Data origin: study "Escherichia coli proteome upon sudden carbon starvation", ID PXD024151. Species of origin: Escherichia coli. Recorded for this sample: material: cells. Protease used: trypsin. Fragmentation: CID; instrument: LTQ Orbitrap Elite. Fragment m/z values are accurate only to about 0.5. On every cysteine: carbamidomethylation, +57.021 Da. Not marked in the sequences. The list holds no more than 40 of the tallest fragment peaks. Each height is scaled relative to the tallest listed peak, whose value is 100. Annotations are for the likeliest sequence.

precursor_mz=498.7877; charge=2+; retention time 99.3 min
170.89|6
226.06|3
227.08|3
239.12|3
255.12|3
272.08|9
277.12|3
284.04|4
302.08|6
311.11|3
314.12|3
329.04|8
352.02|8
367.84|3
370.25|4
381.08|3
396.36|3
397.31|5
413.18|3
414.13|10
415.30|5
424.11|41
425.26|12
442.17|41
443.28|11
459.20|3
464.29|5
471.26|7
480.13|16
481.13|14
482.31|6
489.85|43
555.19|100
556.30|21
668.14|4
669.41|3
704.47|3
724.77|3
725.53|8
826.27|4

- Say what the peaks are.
  302.08,y2
555.19,y4
826.27,y7
170.89,b2
272.08,b3
329.04,b4
442.17,b5
284.04,y2-H2O
311.11,b4-H2O
424.11,b5-H2O
414.13,a5 or y7²⁺
489.85,precursor-H2O²⁺
425.26,b5-H2O M+1
443.28,b5 M+1
556.30,y4 M+1

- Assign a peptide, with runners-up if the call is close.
  IGTGLPRPW (very strong, 99%)

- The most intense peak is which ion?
  For m/z 555.19, the assignment is y4: the last 4 residues (PRPW), charge 1+.

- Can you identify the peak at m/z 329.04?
  m/z 329.04 is identified as b4, representing the first 4 residues (IGTG), charge 1+.